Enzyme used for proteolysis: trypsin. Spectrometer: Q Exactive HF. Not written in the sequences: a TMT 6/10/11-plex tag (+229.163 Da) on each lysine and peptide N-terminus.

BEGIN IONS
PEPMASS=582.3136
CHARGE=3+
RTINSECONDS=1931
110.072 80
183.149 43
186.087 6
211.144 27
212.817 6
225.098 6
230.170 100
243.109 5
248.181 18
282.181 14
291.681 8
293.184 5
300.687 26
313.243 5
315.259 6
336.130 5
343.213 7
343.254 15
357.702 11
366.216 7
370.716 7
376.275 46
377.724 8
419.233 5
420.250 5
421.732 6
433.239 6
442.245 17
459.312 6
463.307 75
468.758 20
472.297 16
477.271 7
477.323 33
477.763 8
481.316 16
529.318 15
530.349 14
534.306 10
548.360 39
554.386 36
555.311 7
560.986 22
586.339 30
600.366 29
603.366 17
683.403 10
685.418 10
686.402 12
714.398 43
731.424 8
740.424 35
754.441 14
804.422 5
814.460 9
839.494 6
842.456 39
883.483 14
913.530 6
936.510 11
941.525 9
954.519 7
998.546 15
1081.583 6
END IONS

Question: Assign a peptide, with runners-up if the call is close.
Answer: LEGGQQVGM[Oxidation]HSK
Est. probability: 99%

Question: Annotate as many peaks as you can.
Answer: 110.072 [Imm-H]; 230.170 [tag ion]; 243.109 [internal-GGQ]; 291.681 [y3-H2O²⁺]; 300.687 [y3²⁺]; 315.259 [a1]; 343.254 [b1]; 376.275 [y1]; 463.307 [y2]; 472.297 [b2]; 529.318 [b3]; 560.986 [precursor-CH4SO³⁺]; 586.339 [b4]; 600.366 [y3]; 683.403 [y4-CH4SO]; 686.402 [a5]; 714.398 [b5]; 740.424 [y5-CH4SO]; 804.422 [y5]; 814.460 [a6]; 839.494 [y6-CH4SO]; 842.456 [b6]; 913.530 [a7]; 941.525 [b7]; 998.546 [b8]; 1081.583 [b9-CH4SO]

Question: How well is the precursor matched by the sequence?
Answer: The deviation from the calculated m/z of 582.3187 is -8.8 ppm.

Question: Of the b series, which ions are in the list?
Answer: b1, b2, b3, b4, b5, b6, b7 and b8.